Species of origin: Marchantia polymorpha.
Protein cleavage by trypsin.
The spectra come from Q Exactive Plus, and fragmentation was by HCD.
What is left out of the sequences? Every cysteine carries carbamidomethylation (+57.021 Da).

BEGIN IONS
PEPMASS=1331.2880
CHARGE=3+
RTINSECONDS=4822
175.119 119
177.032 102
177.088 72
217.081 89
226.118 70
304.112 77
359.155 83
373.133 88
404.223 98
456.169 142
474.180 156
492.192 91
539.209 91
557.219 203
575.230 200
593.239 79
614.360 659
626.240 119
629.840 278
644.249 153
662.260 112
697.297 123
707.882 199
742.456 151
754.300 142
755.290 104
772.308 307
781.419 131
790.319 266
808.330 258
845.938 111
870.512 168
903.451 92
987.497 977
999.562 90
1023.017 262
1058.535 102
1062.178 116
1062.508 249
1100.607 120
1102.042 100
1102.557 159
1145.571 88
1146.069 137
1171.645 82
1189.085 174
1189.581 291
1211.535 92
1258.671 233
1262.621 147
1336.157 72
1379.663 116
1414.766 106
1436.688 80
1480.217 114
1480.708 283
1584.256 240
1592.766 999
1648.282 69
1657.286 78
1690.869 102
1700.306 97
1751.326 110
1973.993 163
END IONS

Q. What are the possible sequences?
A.
#1 TDSSTTSQPQSNSFFSSSAAPADEFGVSATEQKPLTQR (very strong, 99%)

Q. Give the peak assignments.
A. 175.12 -> y1, 217.08 -> b2, 226.12 -> int QP, 304.11 -> b3, 359.16 -> int TEQ, 373.13 -> b4-H2O, 404.22 -> y3, 474.18 -> b5-H2O, 492.19 -> b5, 575.23 -> b6-H2O, 593.24 -> b6, 614.36 -> y5, 629.84 -> y11++, 662.26 -> b7-H2O, 707.88 -> y13++, 742.46 -> y6, 781.42 -> y14++, 790.32 -> b8-H2O, 808.33 -> b8, 845.94 -> y15++, 870.51 -> y7, 903.45 -> y16++, 987.50 -> y18++, 999.56 -> y8, 1023.02 -> y19++, 1058.54 -> y20++, 1100.61 -> y9, 1102.04 -> y21++, 1145.57 -> y22++, 1146.07 -> y22++ M+1, 1171.65 -> y10, 1189.09 -> y23++, 1189.58 -> y23++ M+1, 1258.67 -> y11, 1262.62 -> y24++, 1336.16 -> y25++, 1379.66 -> y26++, 1414.77 -> y13, 1436.69 -> y27++, 1480.22 -> y28++, 1480.71 -> y28++ M+1, 1584.26 -> y30-NH3++, 1592.77 -> y30++, 1648.28 -> y31-NH3++, 1690.87 -> y15, 1700.31 -> y32++, 1973.99 -> y18

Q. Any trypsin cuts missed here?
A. No site was missed.